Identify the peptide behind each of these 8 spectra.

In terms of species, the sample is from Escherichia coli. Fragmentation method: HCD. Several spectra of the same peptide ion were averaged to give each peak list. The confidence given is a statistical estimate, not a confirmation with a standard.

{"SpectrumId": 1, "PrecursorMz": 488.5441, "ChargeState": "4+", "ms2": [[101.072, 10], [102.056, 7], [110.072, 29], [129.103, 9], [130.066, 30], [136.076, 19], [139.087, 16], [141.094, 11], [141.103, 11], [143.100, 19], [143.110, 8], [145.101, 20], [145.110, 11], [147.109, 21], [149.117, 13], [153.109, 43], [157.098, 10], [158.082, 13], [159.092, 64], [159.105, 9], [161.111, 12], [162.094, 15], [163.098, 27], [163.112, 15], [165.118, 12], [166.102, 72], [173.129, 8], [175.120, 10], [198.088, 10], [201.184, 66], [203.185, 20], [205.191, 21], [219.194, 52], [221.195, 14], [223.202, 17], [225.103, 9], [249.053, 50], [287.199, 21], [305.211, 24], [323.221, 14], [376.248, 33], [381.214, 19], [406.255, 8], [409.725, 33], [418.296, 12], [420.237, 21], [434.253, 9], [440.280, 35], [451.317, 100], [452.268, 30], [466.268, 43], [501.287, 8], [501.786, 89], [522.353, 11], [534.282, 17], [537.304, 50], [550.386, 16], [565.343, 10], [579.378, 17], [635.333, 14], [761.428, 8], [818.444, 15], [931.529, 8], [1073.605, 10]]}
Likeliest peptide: [iTRAQ8plex]-RGGADGIAAINTVK[iTRAQ8plex] (firm, 99%)
Species: Escherichia coli
What each peak is:
- 451.317: y1
- 550.386: y2
- 761.428: b5
- 381.214: b5++
- 818.444: b6
- 409.725: b6++
- 931.529: b7
- 466.268: b7++
- 501.786: b8++
- 1073.605: b9
- 537.304: b9++
- 305.211: whole tag

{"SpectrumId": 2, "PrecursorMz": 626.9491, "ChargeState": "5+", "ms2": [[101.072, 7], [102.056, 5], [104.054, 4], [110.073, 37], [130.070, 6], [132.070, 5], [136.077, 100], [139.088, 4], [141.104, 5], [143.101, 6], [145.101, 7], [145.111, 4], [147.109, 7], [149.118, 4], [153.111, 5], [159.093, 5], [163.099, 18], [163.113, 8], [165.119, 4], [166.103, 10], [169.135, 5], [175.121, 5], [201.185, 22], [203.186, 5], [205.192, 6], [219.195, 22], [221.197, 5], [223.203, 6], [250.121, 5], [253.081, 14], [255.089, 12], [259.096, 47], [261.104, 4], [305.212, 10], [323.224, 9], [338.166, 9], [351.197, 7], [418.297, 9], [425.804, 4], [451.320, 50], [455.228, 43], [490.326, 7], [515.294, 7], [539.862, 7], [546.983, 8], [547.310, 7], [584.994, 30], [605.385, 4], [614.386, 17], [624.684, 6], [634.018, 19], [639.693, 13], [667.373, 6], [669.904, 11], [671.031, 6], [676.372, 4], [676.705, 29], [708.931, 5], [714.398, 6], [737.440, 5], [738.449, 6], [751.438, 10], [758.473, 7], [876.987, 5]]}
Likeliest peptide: [iTRAQ8plex]-LK[iTRAQ8plex]EVMEYHNFQLVNYYK[iTRAQ8plex] (firm, 99%)
Species: Escherichia coli
What each peak is:
- 451.320: y1
- 614.386: y2
- 418.297: b1
- 425.804: b2++
- 490.326: b3++
- 539.862: b4++
- 605.385: b5++
- 669.904: b6++
- 751.438: b7++
- 546.983: b8+++
- 876.987: b9++
- 584.994: b9+++
- 634.018: b10+++
- 676.705: b11+++
- 714.398: b12+++
- 101.072: imm. Q
- 102.056: imm. E
- 104.054: imm. M
- 110.073: imm. H
- 136.077: imm. Y
- 305.212: whole tag
- 547.310: b8+++ isotope

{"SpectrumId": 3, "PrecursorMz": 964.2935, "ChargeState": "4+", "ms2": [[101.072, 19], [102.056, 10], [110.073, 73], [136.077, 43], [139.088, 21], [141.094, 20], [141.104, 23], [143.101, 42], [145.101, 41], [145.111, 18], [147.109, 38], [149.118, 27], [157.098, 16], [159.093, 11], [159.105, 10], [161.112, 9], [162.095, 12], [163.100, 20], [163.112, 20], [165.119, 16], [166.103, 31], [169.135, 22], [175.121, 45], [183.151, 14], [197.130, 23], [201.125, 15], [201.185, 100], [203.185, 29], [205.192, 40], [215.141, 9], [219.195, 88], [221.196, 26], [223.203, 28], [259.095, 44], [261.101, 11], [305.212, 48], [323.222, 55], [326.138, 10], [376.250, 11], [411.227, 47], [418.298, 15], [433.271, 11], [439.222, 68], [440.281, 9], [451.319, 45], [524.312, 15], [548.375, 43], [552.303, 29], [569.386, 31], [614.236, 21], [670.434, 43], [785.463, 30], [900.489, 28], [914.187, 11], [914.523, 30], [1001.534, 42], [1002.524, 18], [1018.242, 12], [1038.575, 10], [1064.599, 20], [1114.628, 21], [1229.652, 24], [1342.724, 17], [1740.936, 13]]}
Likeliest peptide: [iTRAQ8plex]-Q[Gln->pyro-Glu]VDLIIHGGYLGQK[iTRAQ8plex]PTTVIDLTDDTPVVVR (good, 90%)
Species: Escherichia coli
What each peak is:
- 175.121: y1
- 569.386: y5
- 670.434: y6
- 785.463: y7
- 900.489: y8
- 1001.534: y9
- 1114.628: y10
- 1229.652: y11
- 1342.724: y12
- 1740.936: y16
- 914.187: b20+++
- 101.072: imm. Q
- 110.073: imm. H
- 136.077: imm. Y
- 305.212: whole tag
- 914.523: b20+++ isotope
- 1002.524: y9 isotope

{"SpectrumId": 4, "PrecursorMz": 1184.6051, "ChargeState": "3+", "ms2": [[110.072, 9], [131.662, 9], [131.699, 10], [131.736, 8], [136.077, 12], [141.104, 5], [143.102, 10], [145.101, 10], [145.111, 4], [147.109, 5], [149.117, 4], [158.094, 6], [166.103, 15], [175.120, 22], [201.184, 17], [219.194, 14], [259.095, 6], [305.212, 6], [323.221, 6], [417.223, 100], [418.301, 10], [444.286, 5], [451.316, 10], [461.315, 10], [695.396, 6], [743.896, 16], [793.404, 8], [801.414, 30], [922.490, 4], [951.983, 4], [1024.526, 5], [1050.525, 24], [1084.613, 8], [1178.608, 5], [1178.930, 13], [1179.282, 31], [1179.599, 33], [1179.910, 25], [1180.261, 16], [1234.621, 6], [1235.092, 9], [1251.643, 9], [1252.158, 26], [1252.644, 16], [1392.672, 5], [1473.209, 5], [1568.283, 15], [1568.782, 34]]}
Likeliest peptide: [iTRAQ8plex]-RFPLHEMRDDVAFQIINDELYLDGNAR (good, 90%)
What each peak is:
- 175.120: y1
- 417.223: y4
- 1050.525: y9
- 1392.672: y12
- 1234.621: y21++
- 461.315: b1
- 1084.613: b6
- 743.896: b9++
- 801.414: b10++
- 1251.643: b18++
- 1568.283: b23++
- 158.094: y1-NH3
- 1024.526: y18-H2O++
- 1178.608: p-H2O+++
- 1178.930: p-NH3+++
- 110.072: imm. H
- 136.077: imm. Y
- 305.212: whole tag
- 1179.282: p-NH3+++ isotope
- 1179.599: p-NH3+++ 2nd isotope
- 1568.782: b23++ isotope

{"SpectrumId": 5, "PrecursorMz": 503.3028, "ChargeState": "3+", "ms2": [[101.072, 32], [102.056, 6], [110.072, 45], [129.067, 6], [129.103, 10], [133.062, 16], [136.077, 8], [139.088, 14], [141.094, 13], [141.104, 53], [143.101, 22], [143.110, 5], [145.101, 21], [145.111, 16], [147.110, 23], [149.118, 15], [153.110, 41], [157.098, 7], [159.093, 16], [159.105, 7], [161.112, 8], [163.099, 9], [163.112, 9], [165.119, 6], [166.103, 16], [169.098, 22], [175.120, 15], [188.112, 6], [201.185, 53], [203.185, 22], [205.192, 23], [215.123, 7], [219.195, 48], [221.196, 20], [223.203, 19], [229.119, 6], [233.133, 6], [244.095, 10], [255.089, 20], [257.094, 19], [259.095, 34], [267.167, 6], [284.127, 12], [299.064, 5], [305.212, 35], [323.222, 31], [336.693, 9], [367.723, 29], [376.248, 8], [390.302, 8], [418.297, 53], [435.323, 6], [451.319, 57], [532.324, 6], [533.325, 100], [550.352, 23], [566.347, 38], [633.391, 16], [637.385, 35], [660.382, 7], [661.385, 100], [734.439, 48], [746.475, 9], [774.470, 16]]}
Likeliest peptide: [iTRAQ8plex]-LDQLPADK[iTRAQ8plex] (firm, 99%)
Species: Escherichia coli
What each peak is:
- 451.319: y1
- 566.347: y2
- 637.385: y3
- 734.439: y4
- 367.723: y4++
- 418.297: b1
- 533.325: b2
- 661.385: b3
- 774.470: b4
- 390.302: a1
- 633.391: a3
- 746.475: a4
- 284.127: int. PAD
- 101.072: imm. Q
- 305.212: whole tag

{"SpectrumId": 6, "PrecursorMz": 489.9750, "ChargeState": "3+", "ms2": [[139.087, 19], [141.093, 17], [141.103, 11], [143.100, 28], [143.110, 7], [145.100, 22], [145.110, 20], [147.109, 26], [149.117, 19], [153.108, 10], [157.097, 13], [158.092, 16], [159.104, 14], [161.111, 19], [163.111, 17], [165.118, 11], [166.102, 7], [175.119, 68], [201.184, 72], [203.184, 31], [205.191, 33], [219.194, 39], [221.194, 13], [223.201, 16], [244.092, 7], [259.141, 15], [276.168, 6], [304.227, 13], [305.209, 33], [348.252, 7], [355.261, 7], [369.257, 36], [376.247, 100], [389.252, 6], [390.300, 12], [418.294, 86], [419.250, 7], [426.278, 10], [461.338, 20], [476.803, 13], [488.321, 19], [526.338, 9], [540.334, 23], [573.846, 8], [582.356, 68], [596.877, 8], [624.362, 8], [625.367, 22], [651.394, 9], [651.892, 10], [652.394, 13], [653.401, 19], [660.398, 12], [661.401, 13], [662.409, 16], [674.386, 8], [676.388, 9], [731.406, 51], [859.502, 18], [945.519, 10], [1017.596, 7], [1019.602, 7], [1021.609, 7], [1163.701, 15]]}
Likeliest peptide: [iTRAQ8plex]-K[iTRAQ8plex]GGEVLTR (firm, 99%)
Species: Escherichia coli
What each peak is:
- 175.119: y1
- 276.168: y2
- 389.252: y3
- 488.321: y4
- 674.386: y6
- 731.406: y7
- 369.257: b1++
- 426.278: b3++
- 540.334: b5++
- 596.877: b6++
- 158.092: y1-NH3
- 259.141: y2-NH3
- 244.092: int. GGE
- 305.209: whole tag

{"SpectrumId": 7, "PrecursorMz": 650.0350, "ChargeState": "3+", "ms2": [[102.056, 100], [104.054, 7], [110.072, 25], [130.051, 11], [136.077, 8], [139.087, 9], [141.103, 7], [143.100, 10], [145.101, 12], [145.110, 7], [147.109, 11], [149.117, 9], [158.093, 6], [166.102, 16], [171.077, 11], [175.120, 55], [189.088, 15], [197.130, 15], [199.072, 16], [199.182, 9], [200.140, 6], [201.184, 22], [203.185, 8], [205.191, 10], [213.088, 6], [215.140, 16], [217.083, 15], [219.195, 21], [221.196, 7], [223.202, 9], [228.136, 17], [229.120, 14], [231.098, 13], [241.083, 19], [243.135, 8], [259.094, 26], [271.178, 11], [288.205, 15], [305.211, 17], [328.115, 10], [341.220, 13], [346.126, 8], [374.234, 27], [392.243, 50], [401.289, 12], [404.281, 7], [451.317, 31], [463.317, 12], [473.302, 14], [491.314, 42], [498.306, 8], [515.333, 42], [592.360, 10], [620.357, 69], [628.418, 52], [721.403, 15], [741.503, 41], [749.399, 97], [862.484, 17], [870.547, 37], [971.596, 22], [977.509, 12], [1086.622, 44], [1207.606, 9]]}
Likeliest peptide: [iTRAQ8plex]-SVEELN[Deamidated]TELLNLLR (firm, 99%)
Species: Escherichia coli
What each peak is:
- 175.120: y1
- 288.205: y2
- 401.289: y3
- 515.333: y4
- 628.418: y5
- 741.503: y6
- 870.547: y7
- 971.596: y8
- 1086.622: y9
- 392.243: b1
- 491.314: b2
- 620.357: b3
- 749.399: b4
- 862.484: b5
- 977.509: b6
- 1207.606: b8
- 158.093: y1-NH3
- 271.178: y2-NH3
- 498.306: y4-NH3
- 473.302: b2-H2O
- 463.317: a2
- 592.360: a3
- 721.403: a4
- 189.088: int. N[Deamidated]T-CO
- 199.072: int. N[Deamidated]T-H2O
- 200.140: int. LN-CO
- 213.088: int. TE-H2O
- 215.140: int. EL-CO
- 217.083: int. N[Deamidated]T
- 228.136: int. LN
- 229.120: int. VE
- 231.098: int. TE
- 241.083: int. EE-H2O
- 243.135: int. EL
- 259.094: int. EE
- 328.115: int. N[Deamidated]TE-H2O
- 341.220: int. LLN
- 346.126: int. N[Deamidated]TE
- 102.056: imm. E
- 305.211: whole tag

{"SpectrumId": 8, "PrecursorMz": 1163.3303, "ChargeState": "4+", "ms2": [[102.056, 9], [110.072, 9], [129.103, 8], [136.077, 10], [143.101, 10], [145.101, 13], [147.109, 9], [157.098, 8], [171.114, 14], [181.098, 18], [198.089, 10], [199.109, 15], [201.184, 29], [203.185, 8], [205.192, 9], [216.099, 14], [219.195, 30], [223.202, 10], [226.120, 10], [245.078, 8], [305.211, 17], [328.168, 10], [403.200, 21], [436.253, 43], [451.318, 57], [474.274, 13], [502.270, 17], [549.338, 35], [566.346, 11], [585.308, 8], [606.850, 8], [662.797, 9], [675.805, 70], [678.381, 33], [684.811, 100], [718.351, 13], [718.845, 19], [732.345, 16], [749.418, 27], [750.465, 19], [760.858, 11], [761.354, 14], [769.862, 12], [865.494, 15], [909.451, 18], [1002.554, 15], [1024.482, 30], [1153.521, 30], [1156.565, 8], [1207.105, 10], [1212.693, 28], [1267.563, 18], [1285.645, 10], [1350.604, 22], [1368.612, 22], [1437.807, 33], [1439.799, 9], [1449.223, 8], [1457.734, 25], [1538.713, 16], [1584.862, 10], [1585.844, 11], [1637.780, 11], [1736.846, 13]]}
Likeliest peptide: [iTRAQ8plex]-MIEAC[Carbamidomethyl]DENTIGVVPTFGVTYTGNYEFPQPLHDALDK[iTRAQ8plex] (firm, 99%)
What each peak is:
- 451.318: y1
- 566.346: y2
- 750.465: y4
- 865.494: y5
- 1002.554: y6
- 1212.693: y8
- 606.850: y8++
- 1437.807: y10
- 1584.862: y11
- 1207.105: y18++
- 1457.734: y23++
- 436.253: b1
- 549.338: b2
- 678.381: b3
- 749.418: b4
- 909.451: b5
- 1024.482: b6
- 1153.521: b7
- 1267.563: b8
- 1368.612: b9
- 1538.713: b11
- 1637.780: b12
- 1736.846: b13
- 1449.223: y23-NH3++
- 1350.604: b9-H2O
- 129.103: int. GV-CO
- 157.098: int. GV
- 171.114: int. IG
- 181.098: int. PT-H2O
- 198.089: int. NT-H2O
- 199.109: int. PT
- 216.099: int. NT
- 226.120: int. PQ
- 245.078: int. DE
- 403.200: int. PTFG
- 502.270: int. PTFGV
- 102.056: imm. E
- 110.072: imm. H
- 136.077: imm. Y
- 305.211: whole tag
- 1585.844: y11 isotope